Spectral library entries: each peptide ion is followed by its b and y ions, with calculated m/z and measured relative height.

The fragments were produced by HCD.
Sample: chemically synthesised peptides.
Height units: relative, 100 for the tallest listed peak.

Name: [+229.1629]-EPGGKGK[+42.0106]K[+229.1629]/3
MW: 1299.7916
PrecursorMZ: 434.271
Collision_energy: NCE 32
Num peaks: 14
273.694 9 y2²⁺
359.213 66 b1
366.252 18 y4²⁺
376.276 100 y1
378.216 20 b6²⁺
394.763 8 y5²⁺
456.266 6 b2
463.269 10 b7²⁺
471.800 51 y7²⁺
513.287 20 b3
546.381 26 y2
570.308 57 b4
603.403 78 y3
698.403 21 b5

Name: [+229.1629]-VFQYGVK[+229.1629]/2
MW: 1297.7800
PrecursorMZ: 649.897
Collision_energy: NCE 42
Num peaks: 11
329.239 100 b1
376.276 87 y1
475.344 19 y2
476.307 54 b2
532.366 58 y3
604.366 52 b3
695.429 46 y4
767.429 17 b4
823.488 12 y5
824.450 24 b5
970.556 23 y6

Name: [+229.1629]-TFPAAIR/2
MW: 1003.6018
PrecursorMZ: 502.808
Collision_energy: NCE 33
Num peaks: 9
175.119 93 y1
288.203 5 y2
331.218 25 b1
478.286 31 b2
527.330 27 y5
646.376 38 b4
674.398 23 y6
717.413 100 b5
830.497 25 b6

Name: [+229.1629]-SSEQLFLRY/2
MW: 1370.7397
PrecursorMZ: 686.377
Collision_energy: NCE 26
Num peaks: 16
182.081 4 y1
317.202 12 b1
338.182 6 y2
404.234 7 b2
451.266 4 y3
533.277 32 b3
595.840 100 b8²⁺
598.335 10 y4
661.335 31 b4
711.419 7 y5
774.419 51 b5
839.477 24 y6
921.488 40 b6
968.520 5 y7
1034.572 18 b7
1055.552 13 y8

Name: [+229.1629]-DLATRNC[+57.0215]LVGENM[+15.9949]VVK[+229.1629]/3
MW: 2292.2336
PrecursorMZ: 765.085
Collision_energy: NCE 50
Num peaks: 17
345.197 100 b1
376.276 91 y1
393.737 11 b5²⁺
450.759 9 b6²⁺
458.281 51 b2
475.344 35 y2
529.318 69 b3
530.774 16 b7²⁺
574.413 13 y3
587.316 8 b8²⁺
630.366 31 b4
636.850 4 b9²⁺
665.361 5 b10²⁺
729.882 13 b11²⁺
786.467 4 b5
786.904 13 b12²⁺
900.510 16 b6

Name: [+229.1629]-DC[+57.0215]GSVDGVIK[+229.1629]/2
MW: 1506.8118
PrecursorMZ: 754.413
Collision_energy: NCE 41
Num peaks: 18
345.197 51 b1
376.276 86 y1
489.360 40 y2
505.228 19 b2
562.249 17 b3
588.428 7 y3
645.450 86 y4
649.281 43 b4
748.350 18 b5
760.477 24 y5
859.545 9 y6
863.377 100 b6
920.398 62 b7
946.577 6 y7
1003.599 7 y8
1019.467 46 b8
1132.551 17 b9
1163.629 11 y9

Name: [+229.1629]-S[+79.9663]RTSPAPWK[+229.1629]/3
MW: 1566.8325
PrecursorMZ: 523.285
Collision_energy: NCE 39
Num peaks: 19
277.138 2 b2²⁺
327.662 2 b3²⁺
330.208 54 y3²⁺
365.726 3 y4²⁺
371.178 4 b4²⁺
376.276 81 y1
397.169 4 b1
414.252 3 y5²⁺
419.705 2 b5²⁺
455.223 11 b6²⁺
457.768 3 y6²⁺
503.750 1 b7²⁺
562.355 72 y2
586.343 5 y8²⁺
659.408 100 y3
730.445 12 y4
827.498 12 y5
914.530 4 y6
1015.577 1 y7

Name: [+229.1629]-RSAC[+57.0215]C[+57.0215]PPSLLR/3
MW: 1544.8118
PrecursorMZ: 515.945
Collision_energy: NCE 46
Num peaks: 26
175.119 100 y1
193.639 17 b1²⁺
237.155 11 b2²⁺
272.674 8 b3²⁺
288.203 9 y2
293.190 8 y5²⁺
352.689 15 b4²⁺
386.271 6 b1
401.287 8 y3
432.705 55 b5²⁺
473.303 4 b2
481.231 32 b6²⁺
488.319 25 y4
529.757 12 b7²⁺
544.340 21 b3
573.273 15 b8²⁺
585.372 79 y5
682.425 56 y6
686.357 4 b10²⁺
704.371 10 b4
842.455 8 y7
864.402 5 b5
1002.486 3 y8
1073.523 6 y9
1145.539 3 b8
1160.555 5 y10

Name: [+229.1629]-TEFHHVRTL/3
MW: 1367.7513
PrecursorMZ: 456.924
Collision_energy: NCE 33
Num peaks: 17
132.102 7 y1
233.150 4 y2
313.193 99 y5²⁺
331.218 6 b1
372.698 16 b4²⁺
381.722 22 y6²⁺
389.251 17 y3
441.227 12 b5²⁺
455.256 12 y7²⁺
460.260 78 b2
488.319 72 y4
490.761 4 b6²⁺
607.329 100 b3
625.378 99 y5
744.388 49 b4
762.437 7 y6
909.505 1 y7